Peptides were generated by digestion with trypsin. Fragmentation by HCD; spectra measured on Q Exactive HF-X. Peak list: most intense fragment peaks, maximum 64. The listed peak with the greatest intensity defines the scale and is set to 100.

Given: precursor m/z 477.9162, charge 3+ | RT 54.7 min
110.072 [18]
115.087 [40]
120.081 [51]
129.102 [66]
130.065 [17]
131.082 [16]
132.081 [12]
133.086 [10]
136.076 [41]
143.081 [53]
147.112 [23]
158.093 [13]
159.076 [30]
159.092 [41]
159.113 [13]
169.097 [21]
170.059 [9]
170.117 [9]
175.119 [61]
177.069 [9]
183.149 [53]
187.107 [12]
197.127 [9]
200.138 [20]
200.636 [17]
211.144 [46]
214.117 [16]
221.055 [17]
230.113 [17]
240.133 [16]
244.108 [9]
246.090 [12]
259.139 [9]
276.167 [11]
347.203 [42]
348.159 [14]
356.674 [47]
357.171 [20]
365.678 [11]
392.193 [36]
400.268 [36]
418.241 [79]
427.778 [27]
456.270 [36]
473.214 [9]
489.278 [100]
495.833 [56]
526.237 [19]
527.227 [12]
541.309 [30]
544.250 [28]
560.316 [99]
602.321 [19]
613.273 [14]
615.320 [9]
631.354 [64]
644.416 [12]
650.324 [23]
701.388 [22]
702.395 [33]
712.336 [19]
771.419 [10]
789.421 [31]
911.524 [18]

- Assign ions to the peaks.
  y1 at 175.119, y2 at 276.167, y3 at 347.203, y4 at 418.241, y5 at 489.278, y6 at 560.316, y7 at 631.354, y8 at 702.395, y9 at 789.421, b2 at 244.108, b5 at 473.214, b6 at 544.250, y1-NH3 at 158.093, y2-NH3 at 259.139, y9-H2O at 771.419, b6-H2O at 526.237, b8-H2O at 712.336, int(AAA) at 214.117, int(SAA) at 230.113, immonium W at 159.092

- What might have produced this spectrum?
  WGSAAAVSAAAAAATR
Match confidence: high
Close rivals: -